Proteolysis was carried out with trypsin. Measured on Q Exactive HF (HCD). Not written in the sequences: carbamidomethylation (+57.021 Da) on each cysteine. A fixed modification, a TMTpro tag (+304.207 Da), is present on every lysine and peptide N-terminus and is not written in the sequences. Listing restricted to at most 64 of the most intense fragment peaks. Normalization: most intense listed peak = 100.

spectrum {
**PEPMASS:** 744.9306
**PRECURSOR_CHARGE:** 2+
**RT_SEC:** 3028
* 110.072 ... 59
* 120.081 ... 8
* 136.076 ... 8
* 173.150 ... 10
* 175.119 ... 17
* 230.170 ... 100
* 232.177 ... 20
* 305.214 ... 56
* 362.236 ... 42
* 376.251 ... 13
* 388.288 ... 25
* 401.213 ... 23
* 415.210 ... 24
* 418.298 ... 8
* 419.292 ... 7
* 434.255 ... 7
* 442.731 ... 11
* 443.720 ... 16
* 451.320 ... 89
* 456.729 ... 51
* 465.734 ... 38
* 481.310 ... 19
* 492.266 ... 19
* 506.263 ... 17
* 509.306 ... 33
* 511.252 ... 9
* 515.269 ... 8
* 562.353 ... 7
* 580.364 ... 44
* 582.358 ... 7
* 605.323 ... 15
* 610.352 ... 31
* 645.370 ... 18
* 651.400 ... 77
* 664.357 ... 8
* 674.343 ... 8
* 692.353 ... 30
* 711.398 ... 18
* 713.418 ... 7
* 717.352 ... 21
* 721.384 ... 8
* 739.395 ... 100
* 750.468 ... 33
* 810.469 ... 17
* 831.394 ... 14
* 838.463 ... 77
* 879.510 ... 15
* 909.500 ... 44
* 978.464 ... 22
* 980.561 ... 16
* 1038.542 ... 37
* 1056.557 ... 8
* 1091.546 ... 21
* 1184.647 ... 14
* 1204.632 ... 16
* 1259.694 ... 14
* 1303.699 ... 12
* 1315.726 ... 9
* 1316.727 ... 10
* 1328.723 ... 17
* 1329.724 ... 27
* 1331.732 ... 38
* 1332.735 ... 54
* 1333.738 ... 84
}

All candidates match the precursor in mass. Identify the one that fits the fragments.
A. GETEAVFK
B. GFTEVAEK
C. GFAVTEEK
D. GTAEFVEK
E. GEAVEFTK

Choice B, GFTEVAEK. How many b and y ions does each candidate match? 3 for A, 13 for B, 7 for C, 5 for D and 3 for E.

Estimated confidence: 99%
Fragment ions: imm. F (120.081); cleaved tag (305.214); b1 (362.236); y1 (451.320); a2 (481.310); b2 (509.306); y2-H2O (562.353); y2 (580.364); a3 (582.358); b3 (610.352); y3 (651.400); a4 (711.398); b4-H2O (721.384); b4 (739.395); y4 (750.468); a5 (810.469); b5 (838.463); y5 (879.510); b6 (909.500); y6 (980.561); b7 (1038.542)